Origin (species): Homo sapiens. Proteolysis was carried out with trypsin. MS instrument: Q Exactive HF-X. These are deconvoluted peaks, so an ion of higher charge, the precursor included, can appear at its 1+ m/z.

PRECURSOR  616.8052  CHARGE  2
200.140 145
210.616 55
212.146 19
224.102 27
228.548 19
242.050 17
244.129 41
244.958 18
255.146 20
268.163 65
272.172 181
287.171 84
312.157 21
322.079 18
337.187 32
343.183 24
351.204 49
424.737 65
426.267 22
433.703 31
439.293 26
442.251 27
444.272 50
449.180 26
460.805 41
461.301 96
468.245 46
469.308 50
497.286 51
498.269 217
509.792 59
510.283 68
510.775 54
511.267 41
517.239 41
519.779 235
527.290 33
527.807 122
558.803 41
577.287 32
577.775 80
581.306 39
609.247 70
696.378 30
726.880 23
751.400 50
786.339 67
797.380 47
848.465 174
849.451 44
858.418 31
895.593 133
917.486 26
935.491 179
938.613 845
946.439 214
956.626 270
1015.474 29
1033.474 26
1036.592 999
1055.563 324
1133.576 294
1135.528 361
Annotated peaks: 272.17 [y2 +PR]; 498.27 [y4 +PE]; 946.44 [y8]; 1033.47 [y9 +S]; 517.24 [y9(2+)]; 200.14 [b2 +AK]; 287.17 [b3 +S]; 255.15 [y2-NH3]; 581.31 [y5-H3PO4]; 848.47 [y8-H3PO4]; 424.74 [y8-H3PO4(2+)]; 935.49 [y9-H3PO4]; 449.18 [internal PGLT(ph)]
Match: AKSPGLT(ph)PEPR (99%)
Modified residues: phosphorylation on T7 | Molecular formula: C50H86N15O19P | Mass error: -0.3 ppm | Explained intensity: 21% | Bonds covered: 4 of 10 | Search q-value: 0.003 | Precursor neutral mass: 1231.596 Da | Residues whose order the peaks leave open: A1-K2, P4-T7, P8-E9, P10-R11